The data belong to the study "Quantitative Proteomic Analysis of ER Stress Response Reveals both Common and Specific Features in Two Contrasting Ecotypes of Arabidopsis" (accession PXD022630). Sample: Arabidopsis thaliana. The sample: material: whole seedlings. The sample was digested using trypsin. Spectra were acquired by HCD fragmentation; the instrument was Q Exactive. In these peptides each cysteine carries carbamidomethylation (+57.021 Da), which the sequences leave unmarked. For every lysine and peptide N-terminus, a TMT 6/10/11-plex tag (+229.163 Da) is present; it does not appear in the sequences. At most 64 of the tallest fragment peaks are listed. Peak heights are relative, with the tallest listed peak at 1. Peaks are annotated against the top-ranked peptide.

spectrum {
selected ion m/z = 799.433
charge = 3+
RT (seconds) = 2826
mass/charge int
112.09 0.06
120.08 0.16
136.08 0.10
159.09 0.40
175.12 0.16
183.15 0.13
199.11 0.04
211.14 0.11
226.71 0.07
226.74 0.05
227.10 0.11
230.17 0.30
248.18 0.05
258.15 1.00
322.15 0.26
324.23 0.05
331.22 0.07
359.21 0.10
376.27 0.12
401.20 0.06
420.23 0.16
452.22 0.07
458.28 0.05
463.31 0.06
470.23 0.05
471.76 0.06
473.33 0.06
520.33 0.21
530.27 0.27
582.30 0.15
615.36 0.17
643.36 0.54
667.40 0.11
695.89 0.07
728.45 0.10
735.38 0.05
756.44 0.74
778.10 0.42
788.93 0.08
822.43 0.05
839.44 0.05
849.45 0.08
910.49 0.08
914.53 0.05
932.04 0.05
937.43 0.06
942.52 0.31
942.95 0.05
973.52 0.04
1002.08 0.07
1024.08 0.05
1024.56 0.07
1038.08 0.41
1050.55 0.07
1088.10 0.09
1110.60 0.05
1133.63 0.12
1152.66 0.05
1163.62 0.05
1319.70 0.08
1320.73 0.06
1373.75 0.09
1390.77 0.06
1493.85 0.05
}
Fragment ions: y1 175.12 | y2 322.15 | y7^2 452.22 | b1 359.21 | b3 530.27 | b4 643.36 | b5 756.44 | b6 942.52 | b8 1152.66 | b11 1493.85 | b14^2 932.04 | b16^2 1038.08 | y2-CH4SO 258.15 | y4-CH4SO 470.23 | y7-CH4SO 839.44 | y7-CH4SO^2 420.23 | y12-CH4SO 1390.77 | a1 331.22 | a4 615.36 | a5 728.45 | a6 914.53 | p-CH4SO^3 778.10 | int(PLL) 324.23 | imm. R-NH3 112.09 | imm. W 159.09 | intact tag 230.17
Peptide matches:
1. EGNLIWPLLLDNVRPDM[+15.9949]R	very high, 99%
Modified residues: oxidation on M17; Intensity explained: 66%; Backbone bonds with an ion: 10 of 17; Observed mass: 2395.277 Da; Order not fixed by the main ion series: G2-N3, P7-L8, L9-D11, N12-R14, P15-D16